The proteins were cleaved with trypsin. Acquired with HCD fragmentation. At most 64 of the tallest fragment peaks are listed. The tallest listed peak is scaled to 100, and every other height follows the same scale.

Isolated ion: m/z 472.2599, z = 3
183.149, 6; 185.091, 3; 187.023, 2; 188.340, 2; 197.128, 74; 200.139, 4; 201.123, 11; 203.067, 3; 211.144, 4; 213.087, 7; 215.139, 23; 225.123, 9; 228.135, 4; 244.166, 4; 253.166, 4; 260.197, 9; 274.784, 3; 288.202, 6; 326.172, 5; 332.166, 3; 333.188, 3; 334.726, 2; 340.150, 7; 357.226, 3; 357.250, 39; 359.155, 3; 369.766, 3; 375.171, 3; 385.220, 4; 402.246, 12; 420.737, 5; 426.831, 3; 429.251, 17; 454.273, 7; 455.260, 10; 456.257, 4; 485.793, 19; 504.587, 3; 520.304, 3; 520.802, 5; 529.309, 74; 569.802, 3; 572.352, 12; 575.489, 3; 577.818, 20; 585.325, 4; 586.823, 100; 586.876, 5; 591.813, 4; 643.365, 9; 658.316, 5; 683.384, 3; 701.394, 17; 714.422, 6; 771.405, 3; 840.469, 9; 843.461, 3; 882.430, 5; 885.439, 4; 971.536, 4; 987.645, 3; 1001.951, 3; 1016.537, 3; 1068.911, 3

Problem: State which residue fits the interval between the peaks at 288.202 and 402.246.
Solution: Measured gap 114.044 versus residue mass 114.043: a match to asparagine (N).

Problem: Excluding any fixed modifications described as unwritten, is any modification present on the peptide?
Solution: The answer is no.

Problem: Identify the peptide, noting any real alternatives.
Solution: EIDSLREGINLR
How sure: 0.99

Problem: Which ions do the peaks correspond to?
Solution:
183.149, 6 none; 185.091, 3 none; 187.023, 2 none; 188.340, 2 none; 197.128, 74 none; 200.139, 4 internal-IN-CO; 201.123, 11 internal-SL; 203.067, 3 internal-DS; 211.144, 4 none; 213.087, 7 none; 215.139, 23 a(2); 225.123, 9 b(2)-H2O; 228.135, 4 internal-IN; 244.166, 4 none; 253.166, 4 none; 260.197, 9 none; 274.784, 3 none; 288.202, 6 y(2); 326.172, 5 none; 332.166, 3 none; 333.188, 3 none; 334.726, 2 none; 340.150, 7 b(3)-H2O; 357.226, 3 internal-SLR; 357.250, 39 none; 359.155, 3 none; 369.766, 3 none; 375.171, 3 none; 385.220, 4 y(3)-NH3; 402.246, 12 y(3); 420.737, 5 y(7)-NH3++; 426.831, 3 none; 429.251, 17 y(7)++; 454.273, 7 none; 455.260, 10 none; 456.257, 4 internal-LREG; 485.793, 19 y(8)++; 504.587, 3 none; 520.304, 3 y(9)-H2O++; 520.802, 5 none; 529.309, 74 y(9)++; 569.802, 3 none; 572.352, 12 y(5); 575.489, 3 none; 577.818, 20 y(10)-H2O++; 585.325, 4 none; 586.823, 100 y(10)++; 586.876, 5 none; 591.813, 4 none; 643.365, 9 y(11)++; 658.316, 5 none; 683.384, 3 y(6)-H2O; 701.394, 17 y(6); 714.422, 6 none; 771.405, 3 none; 840.469, 9 y(7)-NH3; 843.461, 3 none; 882.430, 5 b(8)-H2O; 885.439, 4 none; 971.536, 4 none; 987.645, 3 none; 1001.951, 3 none; 1016.537, 3 none; 1068.911, 3 none

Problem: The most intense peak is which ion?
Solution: Peak m/z 586.823 -> y(10)++: the last 10 residues (DSLREGINLR), charge 2+.

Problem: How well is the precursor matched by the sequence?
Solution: m/z calculated: 472.2598. Resulting error: +0.2 ppm.